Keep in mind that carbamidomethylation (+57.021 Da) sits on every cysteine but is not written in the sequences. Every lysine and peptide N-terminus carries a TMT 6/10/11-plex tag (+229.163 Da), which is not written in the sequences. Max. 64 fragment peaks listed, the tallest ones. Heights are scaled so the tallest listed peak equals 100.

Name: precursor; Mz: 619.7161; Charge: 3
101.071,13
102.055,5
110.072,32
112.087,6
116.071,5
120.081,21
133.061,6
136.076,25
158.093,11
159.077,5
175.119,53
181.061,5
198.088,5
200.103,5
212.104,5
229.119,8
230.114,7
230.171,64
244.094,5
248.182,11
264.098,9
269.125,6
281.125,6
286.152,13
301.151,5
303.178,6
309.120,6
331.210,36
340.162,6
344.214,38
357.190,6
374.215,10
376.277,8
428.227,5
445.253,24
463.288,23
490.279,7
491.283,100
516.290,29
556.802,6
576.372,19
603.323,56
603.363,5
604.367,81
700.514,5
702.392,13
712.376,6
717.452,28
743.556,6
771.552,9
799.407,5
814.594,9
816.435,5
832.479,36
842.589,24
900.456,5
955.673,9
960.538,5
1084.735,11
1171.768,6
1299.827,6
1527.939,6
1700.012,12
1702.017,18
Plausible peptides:
  LKAAIQSQLDGVR (almost certain, 99%)
Modifications: only the fixed ones
Chemical formula: C76[13C]8H147N21[15N]2O23
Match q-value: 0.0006
Source protein: Exocyst complex component 3 (EXOC3, O60645)
Precursor neutral mass: 1856.126 Da
Order not fixed by the main ion series: L1-K2, Q6-D10, G11-V12
Interpreted peaks: cleaved tag at 230.171; y1 at 175.119; y3 at 331.210; b4 at 842.589; imm(Q) at 101.071; y1-NH3 at 158.093; b5 at 955.673; b3 at 771.552; a4 at 814.594; imm(R-NH3) at 112.087; a3 at 743.556; b2 at 700.514; y4-H2O at 428.227

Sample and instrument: Sample source (organism): Homo sapiens. Proteolysis: trypsin. Acquired on Q Exactive HF-X. Processing: isotope clusters collapsed and converted to charge 1; other peaks left as measured.